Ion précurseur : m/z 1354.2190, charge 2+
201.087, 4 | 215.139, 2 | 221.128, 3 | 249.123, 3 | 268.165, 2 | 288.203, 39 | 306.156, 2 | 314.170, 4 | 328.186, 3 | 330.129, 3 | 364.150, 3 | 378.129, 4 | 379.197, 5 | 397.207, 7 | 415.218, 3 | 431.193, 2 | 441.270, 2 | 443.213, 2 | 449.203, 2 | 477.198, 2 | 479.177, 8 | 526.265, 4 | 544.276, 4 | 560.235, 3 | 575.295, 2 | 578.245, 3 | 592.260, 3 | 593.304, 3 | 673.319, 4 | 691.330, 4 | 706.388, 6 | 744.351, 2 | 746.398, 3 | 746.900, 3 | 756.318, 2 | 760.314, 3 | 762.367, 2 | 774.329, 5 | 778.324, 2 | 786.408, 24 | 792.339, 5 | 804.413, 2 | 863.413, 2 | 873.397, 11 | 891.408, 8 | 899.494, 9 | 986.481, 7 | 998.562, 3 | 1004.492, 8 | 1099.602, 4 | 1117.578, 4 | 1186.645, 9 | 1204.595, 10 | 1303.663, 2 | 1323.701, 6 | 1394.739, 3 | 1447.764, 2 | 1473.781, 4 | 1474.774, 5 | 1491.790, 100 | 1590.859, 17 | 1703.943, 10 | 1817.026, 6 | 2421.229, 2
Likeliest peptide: EALTFDDVLLVPAHSTVLPNTADIR (99%)
Mods: none | Calculated monoisotopic mass: 2706.4228 Da | Mass error: +0.2 ppm | Cleavages seen: 16 of 24 | Protein: Inosine-5'-monophosphate dehydrogenase (guaB, B6EGZ5) | Residues: 7-31 | Neutral mass: 2706.423 Da | Order taken from the database: E1-A2, F5-D7, P19-D23, I24-R25
Interpreted peaks: 288.203 -> y2; 786.408 -> y7; 899.494 -> y8; 998.562 -> y9; 1099.602 -> y10; 1186.645 -> y11; 1323.701 -> y12; 1394.739 -> y13; 1491.790 -> y14; 746.398 -> y14²⁺; 1590.859 -> y15; 1703.943 -> y16; 1817.026 -> y17; 201.087 -> b2; 314.170 -> b3; 415.218 -> b4; 792.339 -> b7; 891.408 -> b8; 1004.492 -> b9; 1117.578 -> b10; 1473.781 -> y14-H2O; 1474.774 -> y14-NH3; 397.207 -> b4-H2O; 544.276 -> b5-H2O; 774.329 -> b7-H2O; 873.397 -> b8-H2O; 986.481 -> b9-H2O; 863.413 -> a8; 215.139 -> LT internal; 221.128 -> TF-CO internal; 249.123 -> TF internal; 268.165 -> VPA internal; 306.156 -> PAH internal; 328.186 -> DVL internal; 330.129 -> DDV internal; 364.150 -> TFD internal; 378.129 -> FDD internal; 441.270 -> DVLL internal; 443.213 -> DDVL internal; 477.198 -> FDDV internal; 479.177 -> TFDD internal; 593.304 -> PAHSTV internal; 746.900 -> y14²⁺ M+1

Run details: Source organism: Aliivibrio salmonicida LFI1238. Conditions of this sample: strain: LFI1238; medium: minimal medium with 1% beta-chitin as sole carbon source; time: mid-exponential phase. Proteolysis: trypsin. MS instrument: Q Exactive | fragmentation: HCD.